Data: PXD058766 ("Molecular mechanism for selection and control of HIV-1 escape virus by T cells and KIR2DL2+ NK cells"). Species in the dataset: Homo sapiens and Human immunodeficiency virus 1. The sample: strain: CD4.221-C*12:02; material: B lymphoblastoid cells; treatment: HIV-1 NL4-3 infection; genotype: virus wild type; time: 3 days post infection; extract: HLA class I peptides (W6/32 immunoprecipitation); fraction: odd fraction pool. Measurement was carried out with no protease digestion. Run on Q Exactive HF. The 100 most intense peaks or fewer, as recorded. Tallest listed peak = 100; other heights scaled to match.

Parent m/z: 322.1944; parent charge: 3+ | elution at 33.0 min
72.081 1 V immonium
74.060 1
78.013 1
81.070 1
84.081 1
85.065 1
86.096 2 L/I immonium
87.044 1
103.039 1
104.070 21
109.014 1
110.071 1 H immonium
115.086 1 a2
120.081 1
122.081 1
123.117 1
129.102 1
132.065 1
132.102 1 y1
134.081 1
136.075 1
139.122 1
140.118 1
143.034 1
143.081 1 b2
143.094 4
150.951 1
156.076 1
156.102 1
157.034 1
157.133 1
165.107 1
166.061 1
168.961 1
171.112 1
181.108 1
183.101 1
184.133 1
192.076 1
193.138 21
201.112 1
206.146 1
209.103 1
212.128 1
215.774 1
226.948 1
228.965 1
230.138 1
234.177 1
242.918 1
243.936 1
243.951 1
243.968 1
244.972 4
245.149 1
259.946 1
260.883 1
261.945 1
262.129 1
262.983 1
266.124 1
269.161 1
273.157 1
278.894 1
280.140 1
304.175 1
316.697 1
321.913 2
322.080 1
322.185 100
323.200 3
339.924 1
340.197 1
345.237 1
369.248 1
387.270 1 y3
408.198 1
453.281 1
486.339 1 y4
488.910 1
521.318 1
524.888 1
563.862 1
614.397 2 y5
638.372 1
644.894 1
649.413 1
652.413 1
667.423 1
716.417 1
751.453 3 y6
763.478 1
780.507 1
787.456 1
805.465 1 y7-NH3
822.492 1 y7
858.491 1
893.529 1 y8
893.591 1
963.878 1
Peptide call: AAAHQVRVL (confidence 0.90)
Modified residues: none; Elemental formula: C42H73N15O11; Error: -0.0 ppm; Matched intensity: 6%; Bonds covered: 7 of 8; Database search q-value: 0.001; Protein: U3 small nucleolar RNA-associated protein 14 homolog A (UTP14A, Q9BVJ6); Location: 677-685; Taxon: Homo sapiens; Precursor neutral mass: 963.561 Da; Order not fixed by the main ion series: R7-V8
Likely also present: AIKAKIAHL [z=3] - y2 (269.16), y3 (340.20), y4 (453.28), y6 (652.41), y7 (780.51), y8 (893.59)